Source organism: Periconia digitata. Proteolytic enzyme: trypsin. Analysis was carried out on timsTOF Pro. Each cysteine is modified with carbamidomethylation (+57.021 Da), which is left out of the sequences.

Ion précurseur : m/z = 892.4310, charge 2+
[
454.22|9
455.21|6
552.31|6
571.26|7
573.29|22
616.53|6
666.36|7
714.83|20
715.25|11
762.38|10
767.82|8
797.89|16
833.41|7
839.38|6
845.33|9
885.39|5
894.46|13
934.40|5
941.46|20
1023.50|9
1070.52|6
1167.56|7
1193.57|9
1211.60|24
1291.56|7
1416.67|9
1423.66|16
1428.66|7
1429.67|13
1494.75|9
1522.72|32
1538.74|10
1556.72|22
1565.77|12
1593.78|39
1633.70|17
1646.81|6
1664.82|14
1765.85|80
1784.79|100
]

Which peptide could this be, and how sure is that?
KLNFYEEVTSPDVAAT
Conf.: almost certain
Lower-ranked matches: nothing close

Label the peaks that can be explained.
1593.78 [b14], 1522.72 [b13], 1211.60 [b10], 573.29 [y6], 1423.66 [b12], 1664.82 [b15], 1193.57 [b10-H2O], 1494.75 [a13], 1023.50 [b8], 666.36 [b5], 1428.66 [y13], 1646.81 [b15-H2O]

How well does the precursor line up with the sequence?
m/z (calc) = 892.4411; error = -11.3 ppm.

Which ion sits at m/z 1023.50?
The signal at m/z 1023.50 corresponds to b8, namely the first 8 residues (KLNFYEEV), charge 1+.

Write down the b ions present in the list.
b5, b8, b10, b12, b13, b14 and b15.

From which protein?
Importin N-terminal domain-containing protein (PDIGIT_LOCUS13461, A0A9W4USR1), residues 382 to 397.